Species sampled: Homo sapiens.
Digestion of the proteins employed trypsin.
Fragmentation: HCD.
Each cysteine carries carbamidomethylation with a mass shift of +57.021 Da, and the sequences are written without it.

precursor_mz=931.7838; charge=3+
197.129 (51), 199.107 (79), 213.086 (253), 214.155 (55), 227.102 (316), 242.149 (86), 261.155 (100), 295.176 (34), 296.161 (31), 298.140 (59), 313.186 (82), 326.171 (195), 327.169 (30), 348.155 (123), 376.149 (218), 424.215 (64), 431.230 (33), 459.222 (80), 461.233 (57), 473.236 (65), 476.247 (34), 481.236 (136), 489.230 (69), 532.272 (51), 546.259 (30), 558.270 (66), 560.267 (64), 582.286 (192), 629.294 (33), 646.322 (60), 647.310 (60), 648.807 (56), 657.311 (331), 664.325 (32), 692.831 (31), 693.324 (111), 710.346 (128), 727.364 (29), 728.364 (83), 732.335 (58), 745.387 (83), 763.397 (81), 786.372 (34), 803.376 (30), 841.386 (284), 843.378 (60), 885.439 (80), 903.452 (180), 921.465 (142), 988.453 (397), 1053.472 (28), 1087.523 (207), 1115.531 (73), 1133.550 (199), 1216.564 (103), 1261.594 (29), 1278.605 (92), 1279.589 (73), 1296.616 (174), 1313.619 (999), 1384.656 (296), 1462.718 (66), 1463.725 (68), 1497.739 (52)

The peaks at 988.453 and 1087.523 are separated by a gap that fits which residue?
Delta = 99.070; match: valine (V) (residue mass 99.068).

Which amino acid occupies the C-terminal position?
Lysine, written K.

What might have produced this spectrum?
QLAYSTVGTPDYIAPEVFMQTGYNK
ID confidence: 0.99

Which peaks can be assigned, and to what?
y2+: 261.155
y3+: 424.215
y4+: 481.236
y5+: 582.286
y6+: 710.346
y7+: 841.386
y8+: 988.453
y9+: 1087.523
y10+: 1216.564
y11+: 1313.619
y11++: 657.311
y12+: 1384.656
y12++: 692.831
y13+: 1497.739
b2+: 242.149
b3+: 313.186
b4+: 476.247
b6+: 664.325
b7+: 763.397
b9+: 921.465
b11+: 1133.550
b12+: 1296.616
y6-NH3+: 693.324
b3-H2O+: 295.176
b3-NH3+: 296.161
b4-NH3+: 459.222
b5-NH3+: 546.259
b6-H2O+: 646.322
b7-H2O+: 745.387
b9-H2O+: 903.452
b11-H2O+: 1115.531
b12-H2O+: 1278.605
b12-NH3+: 1279.589
b14-H2O+: 1462.718
a2+: 214.155
int TP: 199.107
int PD: 213.086
int PE: 227.102
int APE: 298.140
int PEV: 326.171
int PDY: 376.149
int PEVF: 473.236
int PDYI: 489.230
int PDYIA: 560.267
int PEVFMQ: 732.335
b14-H2O+ M+1: 1463.725